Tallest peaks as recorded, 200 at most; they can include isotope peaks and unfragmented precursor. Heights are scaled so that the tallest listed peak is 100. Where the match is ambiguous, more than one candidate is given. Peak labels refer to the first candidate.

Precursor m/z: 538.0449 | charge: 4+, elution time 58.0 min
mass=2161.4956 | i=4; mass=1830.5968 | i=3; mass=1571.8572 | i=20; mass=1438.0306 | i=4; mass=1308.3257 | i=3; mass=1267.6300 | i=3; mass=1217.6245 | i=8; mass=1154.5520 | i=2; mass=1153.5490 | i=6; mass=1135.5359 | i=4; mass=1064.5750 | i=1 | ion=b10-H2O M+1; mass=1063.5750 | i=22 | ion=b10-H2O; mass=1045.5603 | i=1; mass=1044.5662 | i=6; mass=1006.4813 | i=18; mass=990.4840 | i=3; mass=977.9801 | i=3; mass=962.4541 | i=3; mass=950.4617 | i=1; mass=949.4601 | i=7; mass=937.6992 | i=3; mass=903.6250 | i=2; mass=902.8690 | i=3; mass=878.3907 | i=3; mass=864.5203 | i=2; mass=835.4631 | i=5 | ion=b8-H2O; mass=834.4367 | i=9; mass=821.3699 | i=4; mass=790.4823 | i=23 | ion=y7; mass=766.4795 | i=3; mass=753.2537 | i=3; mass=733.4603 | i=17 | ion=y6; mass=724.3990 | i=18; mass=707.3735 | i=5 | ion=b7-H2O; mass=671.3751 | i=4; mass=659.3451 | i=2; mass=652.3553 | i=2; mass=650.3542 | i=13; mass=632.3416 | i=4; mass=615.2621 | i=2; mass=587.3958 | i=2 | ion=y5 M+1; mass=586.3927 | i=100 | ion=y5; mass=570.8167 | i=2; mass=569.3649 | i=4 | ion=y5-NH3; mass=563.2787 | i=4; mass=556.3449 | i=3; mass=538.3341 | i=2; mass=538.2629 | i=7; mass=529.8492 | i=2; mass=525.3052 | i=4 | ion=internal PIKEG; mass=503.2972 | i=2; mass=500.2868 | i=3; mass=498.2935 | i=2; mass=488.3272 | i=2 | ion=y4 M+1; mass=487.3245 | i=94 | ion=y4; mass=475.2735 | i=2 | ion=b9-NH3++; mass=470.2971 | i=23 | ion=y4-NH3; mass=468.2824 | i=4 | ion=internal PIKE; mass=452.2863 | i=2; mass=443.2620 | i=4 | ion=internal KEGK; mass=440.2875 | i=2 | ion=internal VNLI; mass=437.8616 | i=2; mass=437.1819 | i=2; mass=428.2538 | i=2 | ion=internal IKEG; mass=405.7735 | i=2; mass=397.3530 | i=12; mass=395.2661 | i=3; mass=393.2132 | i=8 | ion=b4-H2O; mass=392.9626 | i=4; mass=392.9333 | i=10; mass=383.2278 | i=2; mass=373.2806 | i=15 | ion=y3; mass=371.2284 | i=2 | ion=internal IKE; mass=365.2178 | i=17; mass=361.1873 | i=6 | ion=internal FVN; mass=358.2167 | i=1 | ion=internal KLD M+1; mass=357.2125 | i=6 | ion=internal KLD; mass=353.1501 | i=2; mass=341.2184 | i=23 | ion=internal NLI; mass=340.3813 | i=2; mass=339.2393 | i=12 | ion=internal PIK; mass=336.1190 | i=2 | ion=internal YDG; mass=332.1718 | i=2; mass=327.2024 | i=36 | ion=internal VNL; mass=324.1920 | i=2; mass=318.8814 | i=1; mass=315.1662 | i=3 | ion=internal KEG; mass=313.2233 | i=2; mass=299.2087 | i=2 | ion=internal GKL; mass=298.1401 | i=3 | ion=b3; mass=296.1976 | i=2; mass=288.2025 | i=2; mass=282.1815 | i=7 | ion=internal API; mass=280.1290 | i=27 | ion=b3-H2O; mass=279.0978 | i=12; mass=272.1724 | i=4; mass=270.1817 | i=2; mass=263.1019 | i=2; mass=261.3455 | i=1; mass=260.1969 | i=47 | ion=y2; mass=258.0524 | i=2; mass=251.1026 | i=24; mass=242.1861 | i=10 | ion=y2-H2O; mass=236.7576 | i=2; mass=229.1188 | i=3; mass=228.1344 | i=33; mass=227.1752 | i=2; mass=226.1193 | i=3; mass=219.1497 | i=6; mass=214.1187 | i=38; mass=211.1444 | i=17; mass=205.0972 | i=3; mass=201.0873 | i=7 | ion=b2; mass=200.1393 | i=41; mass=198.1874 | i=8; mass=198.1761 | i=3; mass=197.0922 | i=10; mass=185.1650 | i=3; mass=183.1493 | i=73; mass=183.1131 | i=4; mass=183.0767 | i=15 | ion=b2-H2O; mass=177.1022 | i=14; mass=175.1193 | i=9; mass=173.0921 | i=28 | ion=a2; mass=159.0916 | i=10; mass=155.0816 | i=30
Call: EAPIKEGKLDYDGFVNLIK [90%]
Modified residues: none; Molecular formula: C99H157N23O30; Precursor error: +1.8 ppm; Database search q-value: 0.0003; From protein: Myosin regulatory light chain, putative (G4LUD9); Location: 176-194; Protein's organism: Schistosoma mansoni

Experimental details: Source organism: Schistosoma mansoni. Sample details: material: esophageal fragment; time: adult, 45 days after mouse infection. Digestion enzyme: trypsin.